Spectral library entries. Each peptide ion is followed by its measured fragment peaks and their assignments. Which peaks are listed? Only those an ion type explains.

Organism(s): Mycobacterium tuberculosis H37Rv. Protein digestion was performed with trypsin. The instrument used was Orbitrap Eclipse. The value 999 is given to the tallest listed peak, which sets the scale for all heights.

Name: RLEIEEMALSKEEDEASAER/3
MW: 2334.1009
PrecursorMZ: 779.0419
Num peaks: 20
175.118 513 y1
216.134 318 internal SK
533.265 274 y5
582.259 394 y10^2
625.779 246 y11^2
662.304 490 y6
706.362 237 b12-18^2
715.368 276 b12^2
770.400 831 b6
770.879 421 b13-18^2
773.370 659 parent-17^3
777.335 354 y7
901.431 350 b7
906.375 694 y8
972.474 866 b8
1035.419 999 y9
1085.555 786 b9
1163.513 316 y10
1172.587 646 b10
1250.531 486 y11
Match probability: 99%